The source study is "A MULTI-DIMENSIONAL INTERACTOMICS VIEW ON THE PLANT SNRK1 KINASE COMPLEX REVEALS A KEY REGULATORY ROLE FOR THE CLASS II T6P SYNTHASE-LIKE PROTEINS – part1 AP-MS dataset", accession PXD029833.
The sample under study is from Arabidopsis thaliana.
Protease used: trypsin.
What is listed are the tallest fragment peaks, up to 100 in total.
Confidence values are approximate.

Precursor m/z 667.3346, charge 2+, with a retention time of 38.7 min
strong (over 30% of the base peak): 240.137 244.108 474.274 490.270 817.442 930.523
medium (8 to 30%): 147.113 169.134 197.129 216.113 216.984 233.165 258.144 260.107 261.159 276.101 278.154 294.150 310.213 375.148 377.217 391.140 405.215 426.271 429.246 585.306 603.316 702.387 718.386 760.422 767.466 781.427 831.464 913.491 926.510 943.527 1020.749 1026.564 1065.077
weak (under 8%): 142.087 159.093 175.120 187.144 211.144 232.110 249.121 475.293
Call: GWM[Oxidation]QIVEPVMK
Match confidence: probable, 95%
Next best: -
Modifications: oxidation on M3
Precursor error: -1.8 ppm
Matched intensity: 34%
Protein's organism: Arabidopsis thaliana
Precursor neutral mass: 1332.655 Da
Fragment annotation: y1 at 147.11; imm(W) at 159.09; a2 at 216.11; b2 at 244.11; y2 at 278.15; y3 at 377.22; b3 at 391.14; y4 at 474.27; y5-H2O at 585.31; y5 at 603.32; y6 at 702.39; y8-NH3 at 926.51; y8 at 943.53; y9-CH4SO at 1026.56